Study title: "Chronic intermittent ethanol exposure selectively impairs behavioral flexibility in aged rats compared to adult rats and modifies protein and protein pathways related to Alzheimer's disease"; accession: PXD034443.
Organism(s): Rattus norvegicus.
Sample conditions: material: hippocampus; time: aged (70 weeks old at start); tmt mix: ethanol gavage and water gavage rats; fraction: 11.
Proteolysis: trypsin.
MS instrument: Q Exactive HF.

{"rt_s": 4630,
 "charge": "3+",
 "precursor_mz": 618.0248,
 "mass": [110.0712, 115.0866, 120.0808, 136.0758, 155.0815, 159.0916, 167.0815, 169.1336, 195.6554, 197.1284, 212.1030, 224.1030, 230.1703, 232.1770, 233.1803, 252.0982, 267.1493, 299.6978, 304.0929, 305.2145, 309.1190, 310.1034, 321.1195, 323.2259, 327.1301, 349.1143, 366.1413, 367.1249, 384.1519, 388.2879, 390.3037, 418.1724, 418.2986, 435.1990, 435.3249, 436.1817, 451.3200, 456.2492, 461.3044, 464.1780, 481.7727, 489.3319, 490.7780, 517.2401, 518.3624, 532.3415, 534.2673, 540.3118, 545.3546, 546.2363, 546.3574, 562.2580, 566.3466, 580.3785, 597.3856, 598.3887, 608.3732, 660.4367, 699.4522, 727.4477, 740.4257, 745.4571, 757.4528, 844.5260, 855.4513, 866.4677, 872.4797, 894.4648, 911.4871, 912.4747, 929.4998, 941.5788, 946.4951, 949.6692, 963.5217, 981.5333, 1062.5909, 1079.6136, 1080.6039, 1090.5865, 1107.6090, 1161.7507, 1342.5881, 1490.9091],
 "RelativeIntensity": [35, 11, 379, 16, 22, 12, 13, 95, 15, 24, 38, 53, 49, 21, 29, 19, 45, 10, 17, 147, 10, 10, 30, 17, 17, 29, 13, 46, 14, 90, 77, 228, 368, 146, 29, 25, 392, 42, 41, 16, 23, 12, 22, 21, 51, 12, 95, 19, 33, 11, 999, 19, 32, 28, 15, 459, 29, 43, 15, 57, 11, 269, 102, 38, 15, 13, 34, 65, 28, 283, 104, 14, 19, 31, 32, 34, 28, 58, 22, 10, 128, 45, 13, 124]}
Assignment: (tmtpro)-IQPND(-h2o)GPVFFK(tmtpro) 0.30
Observed mass: 1851.053 Da
Peak identities:
* 546.3574 = b2
* 598.3887 = y2
* 451.3200 = y1
* 120.0808 = imm(F)
* 418.2986 = b1
* 745.4571 = y3
* 305.2145 = intact tag
* 1107.6090 = b8
* 757.4528 = b4
* 169.1336 = int PV-CO
* 390.3037 = a1
* 894.4648 = b6-NH3
* 1079.6136 = a8
* 727.4477 = y3-H2O
* 518.3624 = a2
* 212.1030 = int PN
* 844.5260 = y4
* 580.3785 = y2-H2O
* 911.4871 = b6
* 197.1284 = int PV
* 155.0815 = int GP
* 252.0982 = int D(-h2o)GP
* 562.2580 = int PND(-h2o)GPV
* 941.5788 = y5
* 366.1413 = int PND(-h2o)G
* 740.4257 = b4-NH3
* 1090.5865 = b8-NH3
* 299.6978 = y2++
* 309.1190 = int PND(-h2o)